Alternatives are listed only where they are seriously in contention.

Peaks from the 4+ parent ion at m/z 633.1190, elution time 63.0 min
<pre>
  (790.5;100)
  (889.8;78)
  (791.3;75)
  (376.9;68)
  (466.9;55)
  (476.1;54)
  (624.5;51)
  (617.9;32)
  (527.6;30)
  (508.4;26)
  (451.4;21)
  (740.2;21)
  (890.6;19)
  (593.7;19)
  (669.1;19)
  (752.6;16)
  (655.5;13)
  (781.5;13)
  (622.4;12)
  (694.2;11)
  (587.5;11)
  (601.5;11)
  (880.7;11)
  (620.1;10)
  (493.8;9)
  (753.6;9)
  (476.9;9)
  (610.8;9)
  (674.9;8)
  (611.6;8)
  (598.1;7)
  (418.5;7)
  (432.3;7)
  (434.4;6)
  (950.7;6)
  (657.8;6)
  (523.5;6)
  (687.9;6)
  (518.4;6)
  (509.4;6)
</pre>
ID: (+304.21)-VK(+304.21)DPTEEATPTPFGK(+304.21) (prob. 0.99)
Modifications: a TMTpro tag on the N-terminus, a TMTpro tag on K2 and a TMTpro tag on K15
Molecular formula: C96[13C]21H188N20[15N]6O34
Monoisotopic mass: 2528.4308 Da
Cleavages seen: 6 of 14
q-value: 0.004
Protein: Rab3 GTPase-activating protein non-catalytic subunit (RAB3GAP2, Q9H2M9)
Protein positions: 1234-1248
Precursor neutral mass: 2528.447 Da
Order taken from the database: V1-A8, P10-T11
Ions assigned:
| m/z | ion |
|---|---|
| 451.4 | y1 +K(+304.21) |
| 508.4 | y2 +G |
| 655.5 | y3 +F |
| 752.6 | y4 +P |
| 376.9 | y4++ |
| 950.7 | y6 +PT |
| 476.1 | y6++ |
| 740.2 | b8++ |
| 889.8 | b11++ +TPT |
| 434.4 | y1-NH3 |
| 880.7 | b11-H2O++ |
| 509.4 | y2 isotope |
| 753.6 | y4 isotope |

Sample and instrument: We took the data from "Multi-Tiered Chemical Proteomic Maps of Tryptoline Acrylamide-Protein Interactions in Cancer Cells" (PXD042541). The analysed material came from Homo sapiens. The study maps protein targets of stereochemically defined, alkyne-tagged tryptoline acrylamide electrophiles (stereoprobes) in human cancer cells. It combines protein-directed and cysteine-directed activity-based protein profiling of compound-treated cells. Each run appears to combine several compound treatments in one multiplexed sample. Conditions of this sample: strain: Ramos; material: cells. Protease for the digest: trypsin. Dissociation method: CID. Fragments were measured at unit resolution, so match them within 0.5 m/z.